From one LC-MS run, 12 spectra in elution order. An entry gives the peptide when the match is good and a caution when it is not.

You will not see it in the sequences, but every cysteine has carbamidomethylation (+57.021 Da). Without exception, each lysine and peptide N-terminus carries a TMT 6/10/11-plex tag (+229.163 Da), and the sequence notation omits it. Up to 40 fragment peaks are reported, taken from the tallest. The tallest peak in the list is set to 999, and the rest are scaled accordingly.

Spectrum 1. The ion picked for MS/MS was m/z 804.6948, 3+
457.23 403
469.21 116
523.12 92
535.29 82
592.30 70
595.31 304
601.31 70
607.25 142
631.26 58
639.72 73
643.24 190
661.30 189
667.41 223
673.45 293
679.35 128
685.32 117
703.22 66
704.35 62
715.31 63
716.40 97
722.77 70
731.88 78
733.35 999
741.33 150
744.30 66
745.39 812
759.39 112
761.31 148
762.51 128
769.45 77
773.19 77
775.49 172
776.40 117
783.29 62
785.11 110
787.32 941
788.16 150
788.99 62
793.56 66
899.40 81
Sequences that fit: none found
Neutral mass: 2411.063 Da

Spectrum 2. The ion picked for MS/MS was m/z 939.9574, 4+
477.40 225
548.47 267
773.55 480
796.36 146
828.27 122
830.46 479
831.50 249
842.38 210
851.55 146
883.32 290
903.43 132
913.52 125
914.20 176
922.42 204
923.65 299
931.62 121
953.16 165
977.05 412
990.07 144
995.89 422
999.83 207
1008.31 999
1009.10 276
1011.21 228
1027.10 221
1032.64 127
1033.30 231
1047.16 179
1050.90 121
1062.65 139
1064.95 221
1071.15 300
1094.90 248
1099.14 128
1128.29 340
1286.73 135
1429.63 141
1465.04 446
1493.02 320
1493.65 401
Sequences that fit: no confident match
Neutral mass: 3755.800 Da

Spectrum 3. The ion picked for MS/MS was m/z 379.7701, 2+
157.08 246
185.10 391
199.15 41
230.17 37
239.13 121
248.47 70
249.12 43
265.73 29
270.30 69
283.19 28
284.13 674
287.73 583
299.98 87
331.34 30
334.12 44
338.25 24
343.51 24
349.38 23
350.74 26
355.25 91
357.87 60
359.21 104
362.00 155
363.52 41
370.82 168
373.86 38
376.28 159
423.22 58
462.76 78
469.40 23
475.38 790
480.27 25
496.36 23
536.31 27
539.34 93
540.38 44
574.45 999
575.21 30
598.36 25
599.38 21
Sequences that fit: no confident match
Neutral mass: 757.526 Da

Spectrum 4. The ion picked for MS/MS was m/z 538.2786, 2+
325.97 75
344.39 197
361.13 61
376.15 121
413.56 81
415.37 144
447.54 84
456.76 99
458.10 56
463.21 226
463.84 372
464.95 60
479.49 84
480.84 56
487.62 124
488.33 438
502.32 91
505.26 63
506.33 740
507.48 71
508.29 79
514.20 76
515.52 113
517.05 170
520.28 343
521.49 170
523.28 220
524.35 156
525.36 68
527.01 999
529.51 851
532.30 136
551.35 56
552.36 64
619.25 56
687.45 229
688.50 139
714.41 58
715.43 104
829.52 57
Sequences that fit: unidentified
Neutral mass: 1074.543 Da

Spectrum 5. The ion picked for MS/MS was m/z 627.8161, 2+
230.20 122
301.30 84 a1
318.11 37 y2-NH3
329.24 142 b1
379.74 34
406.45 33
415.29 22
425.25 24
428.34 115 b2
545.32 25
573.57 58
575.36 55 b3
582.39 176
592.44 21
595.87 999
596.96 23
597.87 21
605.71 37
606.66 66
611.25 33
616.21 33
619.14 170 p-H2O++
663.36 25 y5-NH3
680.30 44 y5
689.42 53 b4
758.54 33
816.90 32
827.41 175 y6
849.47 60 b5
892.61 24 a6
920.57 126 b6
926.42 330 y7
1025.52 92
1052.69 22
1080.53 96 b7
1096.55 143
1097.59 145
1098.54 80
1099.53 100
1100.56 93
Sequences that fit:
- VVFNCACR - strong, 95%
Calculated monoisotopic mass: 1253.6212 Da; Bonds covered: 7 of 7; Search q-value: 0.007; Organism: Homo sapiens; Neutral mass: 1253.618 Da

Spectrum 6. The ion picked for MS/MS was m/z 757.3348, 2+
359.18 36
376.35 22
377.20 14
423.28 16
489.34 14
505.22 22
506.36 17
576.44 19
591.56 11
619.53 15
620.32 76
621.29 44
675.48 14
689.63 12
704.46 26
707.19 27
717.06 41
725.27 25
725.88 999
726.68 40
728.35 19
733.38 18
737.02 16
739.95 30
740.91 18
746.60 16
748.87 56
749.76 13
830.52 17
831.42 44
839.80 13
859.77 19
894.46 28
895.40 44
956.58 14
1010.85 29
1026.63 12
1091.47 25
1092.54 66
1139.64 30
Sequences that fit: unknown
Neutral mass: 1512.655 Da

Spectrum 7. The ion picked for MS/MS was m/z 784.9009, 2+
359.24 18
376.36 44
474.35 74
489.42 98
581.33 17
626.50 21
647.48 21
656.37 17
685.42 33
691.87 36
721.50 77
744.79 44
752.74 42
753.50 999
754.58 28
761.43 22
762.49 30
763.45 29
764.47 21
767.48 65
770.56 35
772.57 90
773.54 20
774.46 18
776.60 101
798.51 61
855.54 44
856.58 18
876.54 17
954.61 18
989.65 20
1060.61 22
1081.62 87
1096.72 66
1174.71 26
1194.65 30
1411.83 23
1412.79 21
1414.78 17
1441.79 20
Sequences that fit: no peptide assigned
Neutral mass: 1567.787 Da

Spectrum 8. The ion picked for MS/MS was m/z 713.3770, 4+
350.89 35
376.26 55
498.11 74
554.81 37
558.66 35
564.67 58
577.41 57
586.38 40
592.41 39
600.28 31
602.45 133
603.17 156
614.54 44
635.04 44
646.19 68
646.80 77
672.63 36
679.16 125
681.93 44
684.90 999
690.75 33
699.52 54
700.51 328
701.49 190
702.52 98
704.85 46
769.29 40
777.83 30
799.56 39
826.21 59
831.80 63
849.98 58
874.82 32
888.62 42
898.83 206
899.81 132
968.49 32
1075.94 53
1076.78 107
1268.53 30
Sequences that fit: no confident match
Neutral mass: 2849.479 Da

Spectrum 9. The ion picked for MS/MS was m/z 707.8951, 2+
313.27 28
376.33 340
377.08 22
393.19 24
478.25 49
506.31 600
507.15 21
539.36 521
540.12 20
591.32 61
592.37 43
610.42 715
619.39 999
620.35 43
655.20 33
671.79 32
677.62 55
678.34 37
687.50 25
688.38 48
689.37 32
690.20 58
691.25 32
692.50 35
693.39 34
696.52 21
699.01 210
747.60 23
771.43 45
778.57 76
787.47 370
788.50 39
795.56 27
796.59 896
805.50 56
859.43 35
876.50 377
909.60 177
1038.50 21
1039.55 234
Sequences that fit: no confident match
Neutral mass: 1413.776 Da

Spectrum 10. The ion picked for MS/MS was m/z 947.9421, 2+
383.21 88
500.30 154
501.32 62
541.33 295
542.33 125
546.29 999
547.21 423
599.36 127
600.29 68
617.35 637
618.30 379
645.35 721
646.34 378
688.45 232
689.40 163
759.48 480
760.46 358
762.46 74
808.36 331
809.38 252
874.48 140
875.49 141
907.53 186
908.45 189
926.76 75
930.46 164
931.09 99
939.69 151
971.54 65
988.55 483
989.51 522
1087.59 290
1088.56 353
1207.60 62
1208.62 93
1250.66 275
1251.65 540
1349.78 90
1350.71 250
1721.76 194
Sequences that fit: unknown
Neutral mass: 1893.870 Da

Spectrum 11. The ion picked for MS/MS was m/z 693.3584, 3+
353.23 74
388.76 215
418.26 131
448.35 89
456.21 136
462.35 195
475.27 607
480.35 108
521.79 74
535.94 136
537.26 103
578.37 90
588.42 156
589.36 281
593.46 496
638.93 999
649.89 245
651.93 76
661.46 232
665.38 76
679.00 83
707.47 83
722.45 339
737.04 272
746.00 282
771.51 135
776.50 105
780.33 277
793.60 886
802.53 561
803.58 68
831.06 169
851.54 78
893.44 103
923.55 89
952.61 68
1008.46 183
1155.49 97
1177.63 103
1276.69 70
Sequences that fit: none found
Neutral mass: 2077.053 Da

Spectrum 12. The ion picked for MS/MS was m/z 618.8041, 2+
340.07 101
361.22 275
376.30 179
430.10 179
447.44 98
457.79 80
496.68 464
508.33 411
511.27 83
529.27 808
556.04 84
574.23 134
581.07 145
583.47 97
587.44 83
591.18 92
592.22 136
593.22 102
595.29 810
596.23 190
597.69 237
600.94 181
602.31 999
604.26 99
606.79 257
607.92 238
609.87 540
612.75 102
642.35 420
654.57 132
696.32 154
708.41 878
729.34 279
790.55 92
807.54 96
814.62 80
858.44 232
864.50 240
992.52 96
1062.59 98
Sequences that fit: none found
Neutral mass: 1235.594 Da

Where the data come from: Sample origin: Homo sapiens. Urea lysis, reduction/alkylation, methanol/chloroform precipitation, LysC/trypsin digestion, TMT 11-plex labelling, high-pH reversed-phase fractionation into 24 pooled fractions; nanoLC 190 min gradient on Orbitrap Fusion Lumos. Conditions of this sample: run type: fraction series; strain: Jurkat; material: cells; health: T-cell acute lymphoblastic leukemia cell line; time: 4 hours; tmt channels: vehicle (DMSO) x3, ALV1 1 µM, ALV2 1 µM; fraction: 24. The proteins underwent trypsin digestion. Mass spectrometer: Orbitrap Fusion Lumos. Fragmentation method: CID. Low-resolution MS/MS; allow 0.5 m/z on fragment masses.